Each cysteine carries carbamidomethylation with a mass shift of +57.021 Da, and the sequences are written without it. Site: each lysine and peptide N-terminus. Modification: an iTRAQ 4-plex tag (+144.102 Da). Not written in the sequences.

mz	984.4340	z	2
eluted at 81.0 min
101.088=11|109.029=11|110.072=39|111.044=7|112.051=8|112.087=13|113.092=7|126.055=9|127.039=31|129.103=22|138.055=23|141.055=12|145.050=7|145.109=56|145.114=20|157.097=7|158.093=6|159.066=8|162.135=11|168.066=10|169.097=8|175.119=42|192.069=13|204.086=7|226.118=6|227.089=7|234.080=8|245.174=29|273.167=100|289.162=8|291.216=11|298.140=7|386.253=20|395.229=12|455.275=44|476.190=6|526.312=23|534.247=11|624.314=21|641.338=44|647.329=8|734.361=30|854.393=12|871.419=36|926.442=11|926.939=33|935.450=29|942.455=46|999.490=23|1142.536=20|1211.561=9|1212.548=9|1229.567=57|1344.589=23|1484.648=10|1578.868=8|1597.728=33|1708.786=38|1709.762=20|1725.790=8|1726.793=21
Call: QLS[+79.9663]ADSAEAHSLNMNR [probable]
Matched intensity: 63% | Backbone bonds with an ion: 12 of 15 | Protein: Serine/threonine-protein kinase SIK3 (Sik3, Q6P4S6) | Protein positions: 912-927 | Taxon: Mus musculus | Measured neutral mass: 1966.853 Da | Order not shown by the fragments: S3-A4, A7-E8, N13-M14
Ions assigned: {"b1": 273.17, "y11": 1229.57, "whole tag": 145.11, "y8": 942.46, "b5-H3PO4": 641.34, "b3-H3PO4": 455.28, "y1": 175.12, "imm H": 110.07, "y7": 871.42, "y15-H3PO4": 1597.73, "y6": 734.36, "parent-H3PO4 2+": 935.45, "a1": 245.17, "b9-H3PO4": 999.49, "y12": 1344.59, "b4-H3PO4": 526.31, "b2": 386.25, "y10": 1142.54, "imm R-NH3": 112.09, "y7-NH3": 854.39, "y4": 534.25, "y14-H3PO4": 1484.65, "y11-NH3": 1212.55, "y11-H2O": 1211.56, "y5": 647.33, "y2": 289.16, "y1-NH3": 158.09}

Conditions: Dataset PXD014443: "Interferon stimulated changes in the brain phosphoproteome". Source organism: Mus musculus. Recorded for this sample: material: primary astrocytes; extract: singly phosphorylated peptides; fraction: 2. Protease: trypsin. Note that the instrument was Q Exactive.